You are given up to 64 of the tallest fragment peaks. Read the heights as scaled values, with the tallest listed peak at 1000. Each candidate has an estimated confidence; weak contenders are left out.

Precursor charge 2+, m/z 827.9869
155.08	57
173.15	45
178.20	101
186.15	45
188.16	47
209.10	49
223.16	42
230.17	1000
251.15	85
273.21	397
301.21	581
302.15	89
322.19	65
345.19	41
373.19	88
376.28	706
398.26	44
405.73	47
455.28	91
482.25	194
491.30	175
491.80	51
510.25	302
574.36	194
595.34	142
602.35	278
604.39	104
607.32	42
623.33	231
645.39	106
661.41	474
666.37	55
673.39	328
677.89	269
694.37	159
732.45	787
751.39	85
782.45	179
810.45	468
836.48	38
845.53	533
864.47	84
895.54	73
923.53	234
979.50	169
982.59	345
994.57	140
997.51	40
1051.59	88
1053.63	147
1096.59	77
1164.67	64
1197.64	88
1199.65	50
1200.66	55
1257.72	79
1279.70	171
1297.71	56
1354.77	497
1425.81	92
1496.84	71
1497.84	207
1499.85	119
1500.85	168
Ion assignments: PG internal 155.08; AH internal 209.10; HL-CO internal 223.16; intact tag 230.17; HL internal 251.15; a1 273.21; b1 301.21; PGF internal 302.15; AHL internal 322.19; PGFA internal 373.19; y1 376.28; b2 398.26; b6(2+) 405.73; b3 455.28; y2 491.30; y7(2+) 491.80; PGFAH internal 510.25; a4 574.36; b4 602.35; y3 604.39; PGFAHL internal 623.33; a5 645.39; y4 661.41; b5 673.39; y11(2+) 677.89; y5 732.45; a6 782.45; b6 810.45; y6 845.53; a7 895.54; b7 923.53; y7 982.59; b8 994.57; b9 1051.59; y8 1053.63; b10 1164.67; y10 1257.72; b11 1279.70; y11 1354.77
Call: [+229.1629]-APGFAHLAGLDK[+229.1629]
Reliability: 99%
Mods: a TMT 6/10/11-plex tag on the N-terminus and a TMT 6/10/11-plex tag on K12
Chemical formula: C71[13C]8H125N17[15N]2O19
Mass error: -1.0 ppm
Explained intensity: 81%
Cleavages seen: 11 of 11
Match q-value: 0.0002
Protein: NADH dehydrogenase [ubiquinone] iron-sulfur protein 2, mitochondrial (Ndufs2, Q91WD5)

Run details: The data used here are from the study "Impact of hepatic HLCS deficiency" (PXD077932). Taxon: Mus musculus. Proteins were proteolysed with trypsin. Fragment spectra were generated by HCD and measured on Orbitrap Fusion Lumos.